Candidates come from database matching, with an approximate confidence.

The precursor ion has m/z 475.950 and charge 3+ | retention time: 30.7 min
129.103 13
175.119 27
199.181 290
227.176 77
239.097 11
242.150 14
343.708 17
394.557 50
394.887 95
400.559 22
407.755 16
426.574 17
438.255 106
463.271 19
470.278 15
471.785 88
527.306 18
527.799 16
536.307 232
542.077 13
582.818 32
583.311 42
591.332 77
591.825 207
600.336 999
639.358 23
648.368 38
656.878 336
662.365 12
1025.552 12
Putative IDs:
- LLQEQKLRQNR - very high
Modified residues: none | Molecular formula: C60H108N22O18 | Intensity explained: 89% | Bonds covered: 7 of 10 | Taxon: Homo sapiens | Observed mass: 1424.828 Da | Residues the ladder does not order: L7-N10
Assigned peaks: {"y1 +R": 175.119, "y5++": 343.708, "y6++ +K": 407.755, "y7++ +Q": 471.785, "y8++ +E": 536.307, "y9++ +Q": 600.336, "y9+++": 400.559, "y10++ +L": 656.878, "y10+++": 438.255, "b2 +LL": 227.176, "y7-NH3++": 463.271, "y8-H2O++": 527.306, "y8-NH3++": 527.799, "y9-H2O++": 591.332, "y9-NH3++": 591.825, "y10-NH3++": 648.368, "a2": 199.181, "precursor-NH3+++": 470.278, "internal LQ": 242.150}

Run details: The sample material stems from Homo sapiens. Protease used: trypsin. Fragmentation by HCD.